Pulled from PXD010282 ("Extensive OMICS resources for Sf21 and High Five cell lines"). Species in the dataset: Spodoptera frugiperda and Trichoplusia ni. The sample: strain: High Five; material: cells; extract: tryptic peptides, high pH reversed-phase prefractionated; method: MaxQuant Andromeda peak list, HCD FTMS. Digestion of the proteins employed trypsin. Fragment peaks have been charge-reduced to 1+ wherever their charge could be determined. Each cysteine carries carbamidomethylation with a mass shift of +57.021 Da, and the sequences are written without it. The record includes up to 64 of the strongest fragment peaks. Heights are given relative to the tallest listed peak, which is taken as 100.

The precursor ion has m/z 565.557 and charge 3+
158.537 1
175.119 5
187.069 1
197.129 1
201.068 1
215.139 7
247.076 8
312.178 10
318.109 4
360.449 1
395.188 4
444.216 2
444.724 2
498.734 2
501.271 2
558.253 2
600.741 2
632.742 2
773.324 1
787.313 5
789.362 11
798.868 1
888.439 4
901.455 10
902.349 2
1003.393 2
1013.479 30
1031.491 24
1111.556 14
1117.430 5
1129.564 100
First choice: MDALM(+15.99)NTDNDMDHR
P(correct): 99%
PTMs: oxidation on M5
Formula: C64H103N21O27S3
Monoisotopic mass: 1693.6494 Da
Matched intensity: 17%
Cleavages seen: 10 of 13
Taxon: Trichoplusia ni
Annotation:
y1	175.119
y2	312.178
y4	558.253
y6	787.313
y7	902.349
y8	1003.393
y9	1117.430
y10^2	632.742
b2	247.076
b3	318.109
y10-CH4SO^2	600.741